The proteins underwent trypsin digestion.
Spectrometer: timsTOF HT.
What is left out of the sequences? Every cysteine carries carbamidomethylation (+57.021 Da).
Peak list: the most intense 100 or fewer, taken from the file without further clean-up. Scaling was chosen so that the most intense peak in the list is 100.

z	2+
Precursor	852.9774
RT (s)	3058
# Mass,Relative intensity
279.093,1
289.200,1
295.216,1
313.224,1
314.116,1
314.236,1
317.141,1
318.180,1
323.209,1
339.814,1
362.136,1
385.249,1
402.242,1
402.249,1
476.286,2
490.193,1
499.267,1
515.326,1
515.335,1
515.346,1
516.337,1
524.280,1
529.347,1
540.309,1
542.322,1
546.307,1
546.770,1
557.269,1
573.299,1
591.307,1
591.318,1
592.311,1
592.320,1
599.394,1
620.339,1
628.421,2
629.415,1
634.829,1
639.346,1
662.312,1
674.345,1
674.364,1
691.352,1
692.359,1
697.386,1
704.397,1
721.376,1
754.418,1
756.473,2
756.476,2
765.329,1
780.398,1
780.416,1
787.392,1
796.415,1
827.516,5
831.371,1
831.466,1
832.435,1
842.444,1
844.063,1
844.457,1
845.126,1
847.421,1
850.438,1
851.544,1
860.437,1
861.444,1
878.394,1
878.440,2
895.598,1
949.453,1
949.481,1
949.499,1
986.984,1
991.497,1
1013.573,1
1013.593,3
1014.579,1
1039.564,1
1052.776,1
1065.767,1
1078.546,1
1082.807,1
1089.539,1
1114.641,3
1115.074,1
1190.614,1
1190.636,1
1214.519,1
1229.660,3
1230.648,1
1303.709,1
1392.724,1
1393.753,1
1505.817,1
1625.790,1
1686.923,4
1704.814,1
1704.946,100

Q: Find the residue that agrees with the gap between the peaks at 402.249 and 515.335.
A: The step is 113.086; leucine or isoleucine (L/I) has residue mass 113.084 and matches it.

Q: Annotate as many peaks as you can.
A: y(3) = 402.249 | y(4) = 515.335 | y(5) = 628.421 | y(6) = 756.473 | y(7) = 827.516 | y(8) = 1013.593 | y(9) = 1114.641 | y(10) = 1229.660 | y(11) = 1392.724 | y(12) = 1505.817 | b(3) = 313.224 | b(4) = 476.286 | b(5) = 591.318 | b(7) = 878.440 | b(8) = 949.481 | b(10) = 1190.614 | b(11) = 1303.709 | y(13)-NH3^2 = 780.416 | b(3)-H2O = 295.216 | b(5)-H2O = 573.299 | b(6)-H2O = 674.345 | b(7)-H2O = 860.437 | parent-NH3^2 = 844.457 | parent = 1704.946 | b(7)-H2O 13C = 861.444

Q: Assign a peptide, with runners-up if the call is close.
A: {"KAIYDTWAQIINIR": "very strong"}

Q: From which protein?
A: T9SS C-terminal target domain-containing protein (D1632_01235, A0A3M7LGC4), residues 743 to 756.

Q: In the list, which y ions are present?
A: y3, y4, y5, y6, y7, y8, y9, y10, y11 and y12.

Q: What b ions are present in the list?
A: b3, b4, b5, b7, b8, b10 and b11.

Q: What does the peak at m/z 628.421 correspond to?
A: Identity of m/z 628.421: y(5) - the last 5 residues (IINIR), charge 1+.